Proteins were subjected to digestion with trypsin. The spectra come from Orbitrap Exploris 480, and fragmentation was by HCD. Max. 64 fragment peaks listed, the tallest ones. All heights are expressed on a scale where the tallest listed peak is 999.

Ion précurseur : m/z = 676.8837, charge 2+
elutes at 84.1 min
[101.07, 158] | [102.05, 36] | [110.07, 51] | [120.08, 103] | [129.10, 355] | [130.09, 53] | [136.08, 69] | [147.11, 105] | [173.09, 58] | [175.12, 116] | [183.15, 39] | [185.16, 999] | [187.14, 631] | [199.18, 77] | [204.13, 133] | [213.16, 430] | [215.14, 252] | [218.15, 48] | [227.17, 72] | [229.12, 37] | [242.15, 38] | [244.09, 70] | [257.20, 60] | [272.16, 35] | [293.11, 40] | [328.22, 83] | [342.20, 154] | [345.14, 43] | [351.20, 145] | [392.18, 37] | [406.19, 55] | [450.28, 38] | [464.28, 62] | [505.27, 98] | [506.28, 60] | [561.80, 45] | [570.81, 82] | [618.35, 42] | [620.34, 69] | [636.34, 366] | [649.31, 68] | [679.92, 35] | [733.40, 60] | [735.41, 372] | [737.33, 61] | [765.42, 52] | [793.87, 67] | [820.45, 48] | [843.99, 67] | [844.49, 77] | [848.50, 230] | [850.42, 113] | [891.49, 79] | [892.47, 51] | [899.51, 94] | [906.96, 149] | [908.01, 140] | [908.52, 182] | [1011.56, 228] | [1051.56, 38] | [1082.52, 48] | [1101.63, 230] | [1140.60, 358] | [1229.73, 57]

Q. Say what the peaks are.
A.
175.12	y1
450.28	y3
636.34	y5
735.41	y6
848.50	y7
1011.56	y8
506.28	y8++
1140.60	y9
570.81	y9++
620.34	y10++
213.16	b2
342.20	b3
505.27	b4
618.35	b5
561.80	y9-H2O++
185.16	a2
229.12	int. VE
293.11	int. EY
392.18	int. VEY
406.19	int. EYL
102.05	imm. E
120.08	imm. F
136.08	imm. Y

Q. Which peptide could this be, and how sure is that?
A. LVEYLVGEFKR
ID confidence: 99%
Further peaks fit a co-eluting peptide: VIQDTIKKPLANEILFGK, 3+, precursor 676.40. Ions: y1 147.11, y2 204.13, y3 351.20, y4 464.28, y8 891.49, y10 1101.63, y11 1229.73